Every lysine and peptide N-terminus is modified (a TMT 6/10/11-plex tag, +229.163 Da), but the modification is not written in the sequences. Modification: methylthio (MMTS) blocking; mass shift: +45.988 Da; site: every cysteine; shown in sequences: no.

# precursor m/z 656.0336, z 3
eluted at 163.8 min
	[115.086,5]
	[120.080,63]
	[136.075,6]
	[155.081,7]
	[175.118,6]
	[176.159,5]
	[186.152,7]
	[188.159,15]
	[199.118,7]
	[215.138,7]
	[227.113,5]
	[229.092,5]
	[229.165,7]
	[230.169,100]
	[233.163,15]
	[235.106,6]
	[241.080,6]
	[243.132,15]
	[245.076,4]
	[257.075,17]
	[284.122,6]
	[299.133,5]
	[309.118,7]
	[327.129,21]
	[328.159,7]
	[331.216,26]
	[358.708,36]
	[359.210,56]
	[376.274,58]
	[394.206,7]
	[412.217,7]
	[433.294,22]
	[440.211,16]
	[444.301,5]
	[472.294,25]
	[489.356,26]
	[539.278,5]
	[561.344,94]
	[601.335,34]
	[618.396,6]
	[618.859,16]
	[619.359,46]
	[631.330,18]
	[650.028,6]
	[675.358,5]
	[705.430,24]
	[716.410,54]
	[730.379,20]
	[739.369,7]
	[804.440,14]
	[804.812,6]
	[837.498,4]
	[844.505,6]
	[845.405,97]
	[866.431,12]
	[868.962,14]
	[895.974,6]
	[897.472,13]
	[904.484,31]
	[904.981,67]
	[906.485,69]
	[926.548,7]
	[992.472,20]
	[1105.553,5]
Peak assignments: 120.08: immonium F | 215.14: internal LE-CO | 230.17: cleaved tag | 243.13: internal LE | 245.08: internal ED | 331.22: a1+ | 359.21: b1+ | 376.27: y1+ | 444.30: a2+ | 472.29: b2+ | 489.36: y2+ | 561.34: y7++ | 601.34: b3+ | 618.40: y3+ | 618.86: y8++ | 631.33: b8++ | 650.03: p-H2O+++ | 705.43: y4+ | 730.38: b4+ | 739.37: b10++ | 804.44: y11++ | 844.51: y5-NH3+ | 845.41: b5+ | 992.47: b6+ | 1105.55: b7+
Match: ELEEDFIRSELK, 99%
Calculated mass: 1965.0825 Da | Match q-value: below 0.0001

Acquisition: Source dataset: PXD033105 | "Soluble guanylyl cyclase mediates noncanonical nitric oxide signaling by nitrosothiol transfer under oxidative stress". Organisms in this study: Mus musculus and Rattus norvegicus. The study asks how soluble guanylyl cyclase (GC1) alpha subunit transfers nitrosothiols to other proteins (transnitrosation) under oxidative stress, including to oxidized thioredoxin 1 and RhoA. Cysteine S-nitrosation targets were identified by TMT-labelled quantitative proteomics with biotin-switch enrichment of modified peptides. Proteins digested with trypsin, TMT 10-plex labelled, pooled, high-pH RP fractionated; biotinylated (formerly S-nitrosated) peptides enriched by avidin affinity; nano-LC C18 on Orbitrap, data-dependent CID MS/MS. Protease for the digest: trypsin. Measured on Q Exactive HF.